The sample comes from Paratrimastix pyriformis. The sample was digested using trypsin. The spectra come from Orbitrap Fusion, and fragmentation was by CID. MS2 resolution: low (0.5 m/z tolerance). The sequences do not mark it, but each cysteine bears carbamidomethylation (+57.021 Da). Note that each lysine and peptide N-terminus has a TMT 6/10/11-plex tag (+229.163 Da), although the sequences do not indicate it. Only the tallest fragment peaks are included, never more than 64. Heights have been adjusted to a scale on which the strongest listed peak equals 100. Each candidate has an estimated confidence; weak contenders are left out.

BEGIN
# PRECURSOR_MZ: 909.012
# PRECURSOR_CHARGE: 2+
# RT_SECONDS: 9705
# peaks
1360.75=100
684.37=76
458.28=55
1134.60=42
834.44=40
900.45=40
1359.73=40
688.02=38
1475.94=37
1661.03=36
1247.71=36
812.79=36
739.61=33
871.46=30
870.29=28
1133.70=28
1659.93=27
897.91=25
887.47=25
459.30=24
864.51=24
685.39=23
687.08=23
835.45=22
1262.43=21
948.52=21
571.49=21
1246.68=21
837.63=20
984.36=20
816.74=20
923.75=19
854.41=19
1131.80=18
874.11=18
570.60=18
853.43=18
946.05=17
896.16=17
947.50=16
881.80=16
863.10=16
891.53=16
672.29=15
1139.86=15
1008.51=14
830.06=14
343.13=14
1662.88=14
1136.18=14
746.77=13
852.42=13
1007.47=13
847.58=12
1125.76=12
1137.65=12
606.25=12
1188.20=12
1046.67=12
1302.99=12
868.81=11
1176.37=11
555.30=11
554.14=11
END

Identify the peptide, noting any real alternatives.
{"LDGTAFIGELPIWR": "99%"}

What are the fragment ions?
343.13	y(2)-18 or b(1)
458.28	b(2)
684.37	y(5)
685.39	y(5) M+1
834.44	b(6)
835.45	b(6) M+1
852.42	y(7)-18
853.43	y(7)-17
900.45	p-18^2
947.50	b(7)
1133.70	b(9)
1246.68	b(10)
1359.73	y(12)

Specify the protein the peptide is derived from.
MATE efflux family protein (PAPYR_10627, A0ABQ8U859), residues 35 to 48.

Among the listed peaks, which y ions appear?
y5 and y12.

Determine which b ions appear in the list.
b2, b6, b7, b9 and b10.